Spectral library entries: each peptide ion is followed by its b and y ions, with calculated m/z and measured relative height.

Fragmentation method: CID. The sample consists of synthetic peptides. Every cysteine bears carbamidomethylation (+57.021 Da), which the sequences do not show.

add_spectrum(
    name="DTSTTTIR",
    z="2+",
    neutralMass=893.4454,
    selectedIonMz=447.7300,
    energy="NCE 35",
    mzs=[175.119, 217.082, 288.203, 304.114, 339.693, 389.251, 390.217, 405.162, 490.298, 506.209, 591.346, 607.257, 678.378, 720.341, 779.426],
    intensities=[72, 40, 14, 21, 11, 26, 31, 21, 35, 7, 41, 11, 100, 19, 1],
    ann=["y1", "b2", "y2", "b3", "y6^2", "y3", "y7^2", "b4", "y4", "b5", "y5", "b6", "y6", "b7", "y7"]
)

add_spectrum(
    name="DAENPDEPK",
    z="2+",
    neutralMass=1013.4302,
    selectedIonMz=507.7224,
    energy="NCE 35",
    mzs=[147.113, 187.071, 244.166, 293.148, 316.114, 350.169, 373.208, 414.690, 430.157, 450.209, 488.235, 527.210, 585.288, 642.237, 699.331, 771.279, 828.373, 868.332, 899.411],
    intensities=[4, 24, 51, 2, 27, 4, 14, 47, 93, 77, 100, 13, 82, 10, 70, 28, 45, 5, 1],
    ann=["y1", "b2", "y2", "y5^2", "b3", "y6^2", "y3", "y7^2", "b4", "y8^2", "y4", "b5", "y5", "b6", "y6", "b7", "y7", "b8", "y8"]
)

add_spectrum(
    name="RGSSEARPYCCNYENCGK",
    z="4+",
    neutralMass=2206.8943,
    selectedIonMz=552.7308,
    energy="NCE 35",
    mzs=[182.586, 194.601, 204.134, 214.130, 239.608, 259.122, 281.147, 294.640, 301.162, 304.129, 335.502, 364.165, 372.691, 385.661, 388.845, 421.217, 442.682, 478.208, 480.203, 502.749, 517.237, 522.697, 534.558, 540.883, 564.562, 577.572, 582.764, 588.274, 607.250, 607.576, 615.586, 662.780, 665.598, 668.930, 684.244, 687.937, 719.801, 732.771, 744.375, 770.314, 801.333, 841.427, 846.340, 865.854, 884.357, 954.377, 1004.491, 1031.402, 1044.387],
    intensities=[1, 1, 4, 1, 1, 1, 1, 1, 1, 1, 1, 7, 31, 7, 24, 2, 7, 45, 16, 32, 10, 10, 100, 7, 1, 10, 72, 1, 66, 66, 7, 29, 1, 1, 1, 2, 73, 1, 2, 26, 13, 1, 1, 2, 5, 1, 1, 1, 1],
    ann=["y3^2", "b4^2", "y2", "b2", "y4^2", "b5^2", "b8^3", "b6^2", "b3", "y5^2", "b9^3", "y3", "b7^2", "y6^2", "b10^3", "b8^2", "y7^2", "y4", "b12^3", "b9^2", "b5", "y8^2", "b13^3", "y12^3", "y13^3", "b14^3", "b10^2", "b6", "y5", "y14^3", "b15^3", "b11^2", "y16^3", "b16^3", "y10^2", "b17^3", "b12^2", "y11^2", "b7", "y6", "b13^2", "b8", "y13^2", "b14^2", "y7", "y15^2", "b9", "b17^2", "y8"]
)

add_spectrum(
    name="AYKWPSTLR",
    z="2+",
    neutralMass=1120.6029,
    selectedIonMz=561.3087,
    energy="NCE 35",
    mzs=[175.119, 235.108, 275.145, 287.171, 288.203, 323.671, 363.203, 367.187, 380.211, 389.251, 444.259, 474.253, 476.283, 525.790, 549.282, 573.336, 646.335, 733.367, 759.415, 834.414, 887.510, 947.499, 1050.573],
    intensities=[1, 1, 1, 1, 1, 1, 11, 1, 2, 1, 37, 1, 3, 6, 44, 100, 1, 1, 79, 1, 8, 1, 1],
    ann=["y1", "b2", "b4^2", "y5^2", "y2", "b5^2", "b3", "b6^2", "y6^2", "y3", "y7^2", "b8^2", "y4", "y8^2", "b4", "y5", "b5", "b6", "y6", "b7", "y7", "b8", "y8"]
)

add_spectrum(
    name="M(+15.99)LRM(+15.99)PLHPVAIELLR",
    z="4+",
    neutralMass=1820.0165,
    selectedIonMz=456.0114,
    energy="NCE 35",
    mzs=[144.605, 175.119, 201.147, 209.118, 261.127, 265.668, 282.635, 288.203, 304.491, 322.211, 331.162, 349.882, 369.865, 387.577, 393.544, 401.287, 407.263, 417.228, 419.927, 431.239, 474.253, 511.948, 520.973, 524.319, 530.330, 549.642, 554.294, 558.668, 564.263, 589.812, 629.388, 643.414, 646.354, 661.316, 710.876, 714.451, 767.418, 774.400, 780.956, 813.519, 911.459, 1107.580],
    intensities=[1, 9, 6, 1, 1, 3, 2, 21, 1, 5, 1, 1, 4, 1, 7, 52, 1, 1, 1, 3, 24, 17, 1, 1, 35, 2, 4, 1, 1, 92, 2, 2, 100, 1, 51, 5, 3, 1, 1, 1, 1, 1],
    ann=["y2^2", "y1", "y3^2", "b3^2", "b2", "y4^2", "b4^2", "y2", "b7^3", "y5^2", "b5^2", "y9^3", "b9^3", "y10^3", "b10^3", "y3", "y7^2", "b3", "y11^3", "b11^3", "b12^3", "b13^3", "y13^3", "y9^2", "y4", "b14^3", "b9^2", "y14^3", "b4", "b10^2", "y11^2", "y5", "b11^2", "b5", "b12^2", "y6", "b13^2", "b6", "y13^2", "y7", "b7", "b9"]
)

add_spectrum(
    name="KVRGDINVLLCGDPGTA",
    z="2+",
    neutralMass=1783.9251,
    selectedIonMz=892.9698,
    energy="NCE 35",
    mzs=[345.177, 384.272, 441.293, 441.761, 460.204, 498.303, 517.225, 554.846, 556.320, 634.861, 663.372, 669.404, 677.256, 720.885, 769.411, 779.388, 783.447, 790.340, 797.922, 848.446, 882.516, 903.424, 995.600, 1002.492, 1108.684, 1116.535, 1229.620, 1268.714, 1325.736, 1344.646, 1401.668, 1440.763, 1557.769, 1594.837, 1656.837],
    intensities=[34, 1, 1, 2, 2, 3, 2, 3, 10, 4, 1, 5, 12, 53, 3, 4, 10, 15, 7, 73, 10, 2, 18, 2, 30, 3, 4, 4, 5, 1, 1, 100, 1, 1, 1],
    ann=["y4", "b3", "b4", "b8^2", "y5", "b9^2", "y6", "b10^2", "b5", "b11^2", "b12^2", "b6", "y7", "b13^2", "b14^2", "y15^2", "b7", "y8", "b15^2", "b16^2", "b8", "y9", "b9", "y10", "b10", "y11", "y12", "b11", "b12", "y13", "y14", "b13", "y15", "b15", "y16"]
)

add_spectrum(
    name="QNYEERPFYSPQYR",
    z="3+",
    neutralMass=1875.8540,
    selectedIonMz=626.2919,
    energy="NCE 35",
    mzs=[233.624, 243.109, 282.150, 325.666, 338.182, 406.172, 407.198, 410.683, 459.209, 466.241, 529.259, 532.743, 535.215, 563.294, 607.309, 614.275, 650.326, 657.791, 664.257, 671.831, 736.352, 770.347, 813.389, 817.884, 820.358, 851.878, 874.905, 917.411, 960.457, 1057.510, 1064.480],
    intensities=[1, 5, 14, 9, 3, 4, 7, 2, 1, 5, 27, 4, 4, 57, 59, 4, 40, 3, 2, 100, 72, 1, 17, 75, 2, 2, 10, 1, 2, 5, 1],
    ann=["y3^2", "b2", "y4^2", "y5^2", "y2", "b3", "y6^2", "b6^2", "b7^2", "y3", "y8^2", "b8^2", "b4", "y4", "y9^2", "b9^2", "y5", "b10^2", "b5", "y10^2", "y11^2", "b12^2", "y6", "y12^2", "b6", "b13^2", "y13^2", "b7", "y7", "y8", "b8"]
)

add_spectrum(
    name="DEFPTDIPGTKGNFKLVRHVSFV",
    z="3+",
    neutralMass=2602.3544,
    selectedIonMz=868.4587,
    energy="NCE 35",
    mzs=[245.077, 265.155, 352.187, 392.145, 422.245, 451.255, 489.198, 588.314, 590.246, 601.290, 616.369, 629.801, 673.391, 701.901, 705.273, 744.415, 760.357, 765.949, 816.473, 818.357, 824.404, 843.484, 844.983, 880.946, 893.510, 915.409, 950.052, 956.568, 972.431, 1007.565, 1008.531, 1058.089, 1073.479, 1077.061, 1084.663, 1106.615, 1126.595, 1170.111, 1180.150, 1201.573, 1231.731, 1243.645, 1244.671, 1258.595, 1345.774, 1372.638, 1402.795, 1519.706, 1530.890, 1631.938, 1647.801, 1688.959, 1786.012, 1899.096],
    intensities=[1, 1, 1, 2, 1, 1, 1, 1, 1, 1, 1, 1, 1, 1, 4, 3, 1, 2, 1, 8, 9, 3, 3, 1, 86, 1, 35, 4, 1, 11, 5, 14, 1, 1, 1, 100, 2, 1, 7, 1, 1, 1, 1, 1, 1, 1, 1, 1, 1, 1, 1, 1, 1, 1],
    ann=["b2", "y2", "y3", "b3", "y7^2", "y4", "b4", "y5", "b5", "b11^2", "y10^2", "b12^2", "y11^2", "y12^2", "b6", "y6", "b14^2", "y13^2", "y14^2", "b7", "b15^2", "y7", "y15^2", "b16^2", "y16^2", "b8", "y17^2", "y8", "b9", "y18^2", "b18^2", "y19^2", "b10", "b19^2", "y9", "y20^2", "b20^2", "b21^2", "y21^2", "b11", "y10", "b22^2", "y22^2", "b12", "y11", "b13", "y12", "b14", "y13", "y14", "b15", "y15", "y16", "y17"]
)

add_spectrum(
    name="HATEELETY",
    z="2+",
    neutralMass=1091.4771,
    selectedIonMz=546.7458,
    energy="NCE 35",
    mzs=[182.081, 220.100, 283.129, 310.151, 341.164, 405.685, 412.171, 456.209, 525.255, 568.236, 654.298, 681.320, 783.341, 810.363, 911.411],
    intensities=[36, 1, 72, 10, 1, 5, 13, 82, 8, 8, 1, 20, 5, 100, 95],
    ann=["y1", "b4^2", "y2", "b3", "b6^2", "b7^2", "y3", "b8^2", "y4", "b5", "y5", "b6", "y6", "b7", "b8"]
)

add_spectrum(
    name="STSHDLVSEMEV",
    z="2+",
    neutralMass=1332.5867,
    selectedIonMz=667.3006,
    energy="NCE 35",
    mzs=[247.129, 276.119, 321.148, 378.169, 413.178, 414.198, 507.212, 528.205, 529.745, 544.240, 573.261, 594.244, 608.761, 641.289, 693.312, 740.357, 827.389, 921.423, 956.432, 1058.482, 1087.472, 1145.514, 1216.515, 1246.562],
    intensities=[3, 1, 1, 8, 3, 1, 4, 4, 3, 8, 1, 35, 100, 9, 4, 37, 6, 1, 15, 1, 24, 1, 3, 1],
    ann=["y2", "b3", "b6^2", "y3", "b4", "b8^2", "y4", "b5", "y9^2", "b10^2", "y10^2", "y5", "b11^2", "b6", "y6", "b7", "b8", "y8", "b9", "y9", "b10", "y10", "b11", "y11"]
)

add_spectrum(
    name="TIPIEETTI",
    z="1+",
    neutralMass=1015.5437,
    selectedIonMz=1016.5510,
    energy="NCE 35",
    mzs=[312.192, 334.197, 425.276, 463.240, 554.318, 592.282, 683.361, 705.367, 784.409, 802.419, 885.456, 915.503],
    intensities=[1, 1, 2, 1, 1, 4, 5, 1, 13, 100, 7, 1],
    ann=["b3", "y3", "b4", "y4", "b5", "y5", "b6", "y6", "b7", "y7", "b8", "y8"]
)

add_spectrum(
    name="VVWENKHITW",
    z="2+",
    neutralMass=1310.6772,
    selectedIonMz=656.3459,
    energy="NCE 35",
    mzs=[199.144, 205.097, 306.145, 378.706, 385.223, 399.716, 419.229, 447.235, 464.238, 503.777, 514.266, 554.301, 556.288, 557.277, 606.812, 628.309, 684.383, 756.404, 798.426, 893.463, 927.468, 1006.547, 1107.595, 1113.548, 1212.616],
    intensities=[4, 7, 38, 1, 3, 1, 3, 7, 1, 9, 5, 58, 8, 100, 10, 11, 4, 3, 14, 3, 12, 50, 7, 20, 1],
    ann=["b2", "y1", "y2", "b6^2", "b3", "y6^2", "y3", "b7^2", "y7^2", "b8^2", "b4", "b9^2", "y4", "y8^2", "y9^2", "b5", "y5", "b6", "y6", "b7", "y7", "b8", "b9", "y8", "y9"]
)